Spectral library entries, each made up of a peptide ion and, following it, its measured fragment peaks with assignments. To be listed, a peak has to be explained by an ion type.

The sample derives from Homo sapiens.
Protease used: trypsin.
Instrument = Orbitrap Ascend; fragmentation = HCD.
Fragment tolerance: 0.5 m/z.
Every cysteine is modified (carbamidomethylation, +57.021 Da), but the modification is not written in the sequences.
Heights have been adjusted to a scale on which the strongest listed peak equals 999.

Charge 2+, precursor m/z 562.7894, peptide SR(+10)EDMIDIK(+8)
137.08	217 "y1-H2O"
155.05	307 "y1"
226.00	71 "a2"
268.20	324 "y2"
383.15	112 "b3 or y3"
496.31	66 "y4"
498.20	117 "b4"
629.34	167 "b5"
857.43	999 "b7"
858.40	85 "b7 iso1"
970.61	68 "b8"
Certainty: 0.95

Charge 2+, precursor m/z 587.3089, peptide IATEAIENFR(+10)
120.03	623 "imm(F)"
157.09	304 "a2"
185.09	695 "y1 or b2"
446.29	257 "y3"
575.25	240 "y4"
578.39	272 "precursor-H2O²⁺"
688.47	467 "y5"
689.36	194 "y5 iso1"
759.45	902 "y6"
888.45	305 "y7"
989.50	999 "y8"
Certainty: 0.99

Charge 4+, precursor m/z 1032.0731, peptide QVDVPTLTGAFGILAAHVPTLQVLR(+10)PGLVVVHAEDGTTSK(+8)
200.11	67 "a2"
228.12	36 "b2"
325.09	91 "b3-H2O or y3-H2O"
343.12	137 "y3 or b3"
424.20	78 "b4-H2O"
442.25	66 "b4"
501.27	45 "y5"
616.29	40 "y6"
753.44	38 "b7"
953.56	43 "y9"
1027.63	202 "precursor-H2O⁴⁺"
1091.26	84 "y32³⁺"
1125.14	135 "y33³⁺"
1162.64	114 "y34³⁺"
1168.25	310 "y22²⁺"
1217.74	62 "y23²⁺"
1222.85	125 "y36-H2O³⁺"
1228.77	999 "y36³⁺"
1286.21	118 "y24²⁺"
1300.25	72 "y38³⁺"
1321.74	90 "y25²⁺"
1357.28	106 "y26²⁺"
1413.87	145 "y27²⁺"
1470.49	49 "y28²⁺"
1498.89	105 "y29²⁺"
1572.54	37 "y30²⁺"
1636.52	39 "y32²⁺"
1687.14	44 "y33²⁺"
Certainty: 0.99

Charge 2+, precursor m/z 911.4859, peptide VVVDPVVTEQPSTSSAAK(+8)
171.02	328 "a2"
199.16	468 "b2"
395.17	108 "b4-H2O"
413.22	83 "b4"
471.29	104 "y5"
510.23	210 "b5"
609.51	145 "b6"
680.41	84 "a7"
705.35	399 "y14²⁺"
756.50	651 "y8"
809.33	83 "b8"
867.47	157 "y9-NH3"
868.49	81 "y9-NH3 iso1"
884.55	181 "y9"
1013.55	327 "y10"
1114.65	999 "y11"
1213.57	480 "y12"
1312.64	83 "y13"
1391.86	127 "y14-H2O"
1409.78	661 "y14"
1524.81	157 "y15"
1623.91	88 "y16"
Certainty: 0.99